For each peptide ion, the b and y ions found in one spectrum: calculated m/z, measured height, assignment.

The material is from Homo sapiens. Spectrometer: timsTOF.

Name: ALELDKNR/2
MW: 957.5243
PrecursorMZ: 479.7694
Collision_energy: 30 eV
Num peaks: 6
314.171 467 b3
417.257 369 y3
532.284 999 y4
645.368 505 y5
774.410 717 y6
887.495 212 y7

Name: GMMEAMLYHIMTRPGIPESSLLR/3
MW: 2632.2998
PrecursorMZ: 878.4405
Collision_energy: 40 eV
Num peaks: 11
520.189 402 b5
651.230 158 b6
764.314 65 b7
785.443 496 y14^2
853.972 604 y15^2
927.377 431 b8
935.504 862 y16^2
992.046 999 y17^2
1057.566 776 y18^2
1093.085 65 y19^2
1177.520 439 b10

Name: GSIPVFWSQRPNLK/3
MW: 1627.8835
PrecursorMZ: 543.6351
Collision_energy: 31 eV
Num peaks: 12
471.293 342 y4
514.785 383 y8^2
588.320 481 y9^2
627.394 248 y5
628.333 456 b11^2
637.854 393 y10^2
686.380 999 y11^2
755.452 445 y6
842.484 440 y7
1028.564 424 y8
1175.632 191 y9
1274.700 171 y10

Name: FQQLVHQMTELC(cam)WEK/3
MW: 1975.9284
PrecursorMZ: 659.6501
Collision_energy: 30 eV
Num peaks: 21
276.134 436 b2
404.193 436 b3
441.235 729 b7^2
462.235 476 y3
616.345 190 b5
622.265 523 y4
681.302 999 y10^2
730.837 785 y11^2
735.349 309 y5
753.404 222 b6
787.379 389 y12^2
851.397 856 b13^2
851.408 833 y13^2
864.392 769 y6
881.463 373 b7
915.437 571 y14^2
915.919 230 b14^2
965.440 301 y7
1096.480 270 y8
1224.539 301 y9
1361.598 460 y10